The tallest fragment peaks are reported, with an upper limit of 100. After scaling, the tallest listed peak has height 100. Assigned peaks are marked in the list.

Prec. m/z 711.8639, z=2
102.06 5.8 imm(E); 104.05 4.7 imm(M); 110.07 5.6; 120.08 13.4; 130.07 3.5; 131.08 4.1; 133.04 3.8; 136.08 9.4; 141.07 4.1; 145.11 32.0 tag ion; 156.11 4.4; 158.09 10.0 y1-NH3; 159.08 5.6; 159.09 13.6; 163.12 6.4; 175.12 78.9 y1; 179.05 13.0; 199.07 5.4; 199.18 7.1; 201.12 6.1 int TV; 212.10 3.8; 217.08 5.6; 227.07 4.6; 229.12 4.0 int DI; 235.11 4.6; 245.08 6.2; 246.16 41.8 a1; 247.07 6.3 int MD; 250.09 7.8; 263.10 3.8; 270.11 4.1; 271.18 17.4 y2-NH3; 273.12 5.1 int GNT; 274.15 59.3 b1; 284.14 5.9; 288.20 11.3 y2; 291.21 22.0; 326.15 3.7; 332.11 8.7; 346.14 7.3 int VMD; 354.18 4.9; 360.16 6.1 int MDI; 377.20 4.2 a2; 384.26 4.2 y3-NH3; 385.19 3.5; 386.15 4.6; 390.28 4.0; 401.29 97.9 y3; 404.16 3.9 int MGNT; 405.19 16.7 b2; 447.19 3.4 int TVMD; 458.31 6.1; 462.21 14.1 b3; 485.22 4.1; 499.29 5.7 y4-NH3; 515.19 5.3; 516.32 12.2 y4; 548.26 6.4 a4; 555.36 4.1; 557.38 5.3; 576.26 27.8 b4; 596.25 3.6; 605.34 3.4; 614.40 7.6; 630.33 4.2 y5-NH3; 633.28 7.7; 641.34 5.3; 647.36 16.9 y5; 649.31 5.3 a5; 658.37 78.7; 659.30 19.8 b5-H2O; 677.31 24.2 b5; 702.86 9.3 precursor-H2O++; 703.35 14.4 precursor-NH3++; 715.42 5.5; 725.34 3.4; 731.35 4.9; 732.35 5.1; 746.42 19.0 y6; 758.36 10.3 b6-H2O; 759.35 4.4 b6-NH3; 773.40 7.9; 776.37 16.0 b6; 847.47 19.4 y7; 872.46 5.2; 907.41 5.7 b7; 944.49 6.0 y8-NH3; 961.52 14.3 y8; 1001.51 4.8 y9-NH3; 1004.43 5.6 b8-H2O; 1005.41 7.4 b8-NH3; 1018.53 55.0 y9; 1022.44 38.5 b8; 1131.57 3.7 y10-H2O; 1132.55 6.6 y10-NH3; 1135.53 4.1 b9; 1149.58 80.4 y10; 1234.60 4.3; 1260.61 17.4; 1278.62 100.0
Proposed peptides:
- (itraq4)-EMGNTVMDIIR (confidence 99%)
Calculated mass: 1421.7129 Da
Error: +0.3 ppm
Bonds covered: 10 of 10
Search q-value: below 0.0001
Protein: CD82 antigen (Cd82, P40237)
Location: 116-126
Residues whose order the peaks leave open: none

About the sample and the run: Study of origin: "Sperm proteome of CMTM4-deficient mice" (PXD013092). The sample analysed here came from Mus musculus. Recorded for this sample: material: sperm; itraq mix: Cmtm4 knockout and wild type. Protein cleavage by trypsin. Note that the instrument was Q Exactive.